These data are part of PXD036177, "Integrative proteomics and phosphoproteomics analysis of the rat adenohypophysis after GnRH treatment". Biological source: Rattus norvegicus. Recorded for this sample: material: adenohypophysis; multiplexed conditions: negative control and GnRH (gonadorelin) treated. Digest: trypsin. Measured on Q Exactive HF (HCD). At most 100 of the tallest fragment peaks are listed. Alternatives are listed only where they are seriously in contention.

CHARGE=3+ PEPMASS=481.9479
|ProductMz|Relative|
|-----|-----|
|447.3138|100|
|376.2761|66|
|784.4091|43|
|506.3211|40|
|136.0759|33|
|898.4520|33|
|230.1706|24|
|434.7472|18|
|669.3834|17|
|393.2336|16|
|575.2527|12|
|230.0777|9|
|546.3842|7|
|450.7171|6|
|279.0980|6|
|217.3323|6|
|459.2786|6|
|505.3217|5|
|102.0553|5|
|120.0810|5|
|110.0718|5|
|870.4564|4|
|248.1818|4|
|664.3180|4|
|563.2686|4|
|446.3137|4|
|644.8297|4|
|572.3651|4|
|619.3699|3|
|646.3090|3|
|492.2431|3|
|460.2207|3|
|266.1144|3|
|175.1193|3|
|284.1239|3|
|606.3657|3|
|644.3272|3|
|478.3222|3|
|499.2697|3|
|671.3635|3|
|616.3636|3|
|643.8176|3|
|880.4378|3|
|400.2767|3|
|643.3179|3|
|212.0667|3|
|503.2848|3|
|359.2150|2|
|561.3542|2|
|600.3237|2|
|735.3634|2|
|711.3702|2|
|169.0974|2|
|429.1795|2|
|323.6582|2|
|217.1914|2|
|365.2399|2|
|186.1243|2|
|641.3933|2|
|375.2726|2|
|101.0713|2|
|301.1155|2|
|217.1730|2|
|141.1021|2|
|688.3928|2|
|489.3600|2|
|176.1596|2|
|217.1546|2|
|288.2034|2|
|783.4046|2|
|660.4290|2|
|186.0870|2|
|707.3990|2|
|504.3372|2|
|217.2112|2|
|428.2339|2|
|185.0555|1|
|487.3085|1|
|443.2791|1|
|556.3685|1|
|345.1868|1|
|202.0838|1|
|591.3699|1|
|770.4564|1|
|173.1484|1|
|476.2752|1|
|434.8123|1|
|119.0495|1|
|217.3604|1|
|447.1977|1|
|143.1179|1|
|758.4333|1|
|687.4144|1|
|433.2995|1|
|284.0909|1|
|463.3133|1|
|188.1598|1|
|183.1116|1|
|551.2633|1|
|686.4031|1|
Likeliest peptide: (tmt)-YIYDNVAK(tmt) (confidence 0.99)
Calculated monoisotopic mass: 1442.8175 Da
Precursor mass error: +3.0 ppm
Share of listed intensity explained: 65%
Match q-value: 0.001
Stretches of unproven order: none
Peak assignments: 136.0759 imm Y, 202.0838 DN-CO internal, 230.0777 DN internal, 230.1706 tag ion, 279.0980 YD internal, 365.2399 a1, 376.2761 y1, 393.2336 b1, 447.3138 y2, 476.2752 parent-NH3+++, 478.3222 a2, 506.3211 b2, 546.3842 y3, 641.3933 a3, 660.4290 y4, 669.3834 b3, 758.4333 y5-NH3, 784.4091 b4, 870.4564 a5, 880.4378 b5-H2O, 898.4520 b5